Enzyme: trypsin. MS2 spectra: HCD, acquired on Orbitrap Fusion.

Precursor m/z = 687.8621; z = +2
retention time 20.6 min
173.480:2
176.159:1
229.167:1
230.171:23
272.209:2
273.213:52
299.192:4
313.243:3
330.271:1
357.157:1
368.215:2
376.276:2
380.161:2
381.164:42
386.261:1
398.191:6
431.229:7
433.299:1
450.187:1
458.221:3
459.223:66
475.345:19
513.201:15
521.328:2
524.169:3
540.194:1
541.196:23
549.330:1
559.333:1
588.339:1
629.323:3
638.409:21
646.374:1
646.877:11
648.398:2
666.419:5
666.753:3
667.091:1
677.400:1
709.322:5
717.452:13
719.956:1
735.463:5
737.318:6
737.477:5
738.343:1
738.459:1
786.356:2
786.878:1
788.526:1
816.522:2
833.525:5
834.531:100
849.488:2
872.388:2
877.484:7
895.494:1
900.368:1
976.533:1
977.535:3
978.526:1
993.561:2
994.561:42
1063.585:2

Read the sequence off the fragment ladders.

Precursor (2+) at m/z 687.8621: neutral mass 1373.710 Da.

y ions, from the C-terminus, starting at water plus a proton (19.018):
y2 475.345: +456.327 = a gap (could be K(+229.16) + V, in either order)
y3 638.409: +163.064 = Y
y4 737.477: +99.068 = V
y5 834.531: +97.054 = P
y6 994.561: +160.030 = C(+57.02)
How far from the last y ion to MH+? 380.16 = C(+47.98) with the terminal +229.16

Series: b; read from: N-terminus; start: a proton (1.007):
b1 381.164: +380.157 = C(+47.98) with the terminal +229.16
b2 541.196: +160.032 = C(+57.02)
b4 737.318: +196.122 = a gap (could be P + V, in either order)
What remains between the final b ion and the whole peptide (MH+, less water)? 619.39 = a stretch of undetermined residues

Together the steps give [TMT6plex]-C[Trioxidation]C[Carbamidomethyl]PVY[456.327], with each open stretch written as its mass.

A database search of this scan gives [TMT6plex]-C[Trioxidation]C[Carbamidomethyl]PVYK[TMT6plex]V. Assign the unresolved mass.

456.327: K[TMT6plex]V, 456.326 by calculation
The peptide's calculated mass is 1373.709 Da.

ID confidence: 0.90
Assignments:
834.531 y5
381.164 b1
994.561 y6
230.171 cleaved tag
541.196 b2
638.409 y3
475.345 y2
513.201 a2
717.452 internal PVYK[TMT6plex]
737.318 b4
709.322 a4
737.477 y4
629.323 b6++
977.535 y6-NH3
521.328 internal YK[TMT6plex]
357.157 internal C[Carbamidomethyl]PV